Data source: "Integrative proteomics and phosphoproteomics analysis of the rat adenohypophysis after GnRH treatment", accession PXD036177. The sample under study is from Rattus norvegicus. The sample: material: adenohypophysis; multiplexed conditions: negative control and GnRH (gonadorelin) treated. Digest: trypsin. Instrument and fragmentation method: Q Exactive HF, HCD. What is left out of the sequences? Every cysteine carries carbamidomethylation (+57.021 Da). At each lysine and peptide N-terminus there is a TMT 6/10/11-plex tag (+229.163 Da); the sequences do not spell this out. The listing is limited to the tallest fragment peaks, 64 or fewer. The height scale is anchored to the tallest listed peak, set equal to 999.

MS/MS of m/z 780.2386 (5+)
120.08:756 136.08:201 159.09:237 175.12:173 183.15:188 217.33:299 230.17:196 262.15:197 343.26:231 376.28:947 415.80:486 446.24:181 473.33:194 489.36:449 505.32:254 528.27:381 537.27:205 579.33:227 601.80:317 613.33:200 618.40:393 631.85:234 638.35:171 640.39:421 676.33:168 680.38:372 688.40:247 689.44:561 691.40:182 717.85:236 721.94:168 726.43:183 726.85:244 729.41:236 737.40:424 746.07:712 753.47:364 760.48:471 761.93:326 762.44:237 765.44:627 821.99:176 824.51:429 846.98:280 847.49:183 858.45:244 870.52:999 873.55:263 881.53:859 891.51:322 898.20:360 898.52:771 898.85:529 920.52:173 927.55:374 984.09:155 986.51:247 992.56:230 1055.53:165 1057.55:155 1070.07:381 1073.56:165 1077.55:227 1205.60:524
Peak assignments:
175.12	y1
721.94	y11²⁺
765.44	y12²⁺
821.99	y13²⁺
870.52	y14²⁺
927.55	y15²⁺
984.09	y16²⁺
898.20	y23³⁺
579.33	b3
680.38	b4
737.40	b5
1077.55	b9
1205.60	b10
613.33	internal-PPTGIF
120.08	F immonium
136.08	Y immonium
230.17	intact tag
898.52	y23³⁺ iso1
Candidate sequences:
* YSVTGPGADQPPTGIFIINPISGQLSVTKPLDR (0.90)
Modified residues: only the fixed ones
Chemical formula: C171[13C]8H288N42[15N]2O52
Calculated mass: 3896.1453 Da
Precursor error: +2.9 ppm
Explained intensity: 32%
Bonds covered: 12 of 32
Source protein: Cadherin-2 (Cdh2, Q9Z1Y3)
Position in protein: 195-227
Taxon: Rattus norvegicus
Observed mass: 3896.157 Da
Residues the ladder does not order: Y1-V3, P6-D9, P11-I17, G23-D32